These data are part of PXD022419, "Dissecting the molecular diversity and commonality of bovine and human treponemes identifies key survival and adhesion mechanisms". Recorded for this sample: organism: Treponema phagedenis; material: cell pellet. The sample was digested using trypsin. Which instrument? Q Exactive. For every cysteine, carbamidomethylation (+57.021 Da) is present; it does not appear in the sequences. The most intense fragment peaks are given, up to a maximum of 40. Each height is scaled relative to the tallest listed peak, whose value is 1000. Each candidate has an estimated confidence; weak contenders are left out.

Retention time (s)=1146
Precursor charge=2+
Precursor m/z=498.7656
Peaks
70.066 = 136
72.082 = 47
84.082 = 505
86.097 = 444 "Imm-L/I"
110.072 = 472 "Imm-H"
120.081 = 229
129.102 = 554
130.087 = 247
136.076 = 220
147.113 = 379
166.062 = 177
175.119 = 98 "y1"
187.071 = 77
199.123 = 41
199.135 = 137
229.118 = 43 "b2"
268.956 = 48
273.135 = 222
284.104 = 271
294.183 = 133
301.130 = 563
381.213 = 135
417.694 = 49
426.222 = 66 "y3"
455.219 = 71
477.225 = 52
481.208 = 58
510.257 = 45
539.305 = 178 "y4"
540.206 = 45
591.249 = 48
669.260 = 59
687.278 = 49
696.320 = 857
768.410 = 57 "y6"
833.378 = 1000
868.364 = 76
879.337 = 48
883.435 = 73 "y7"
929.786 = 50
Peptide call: IDTQINHR 99%
Modified residues: none | Formula: C41H69N15O14 | Calculated mass: 995.5148 Da | Error: +1.8 ppm | Cleavages seen: 5 of 7 | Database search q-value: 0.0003
Apparently also in the isolation window: YHGEESFK/2 at m/z 498.73, with y1 = 147.113, y2 = 294.183, b2 = 301.130, y3 = 381.213, y4 = 510.257, y6 = 696.320, y7 = 833.378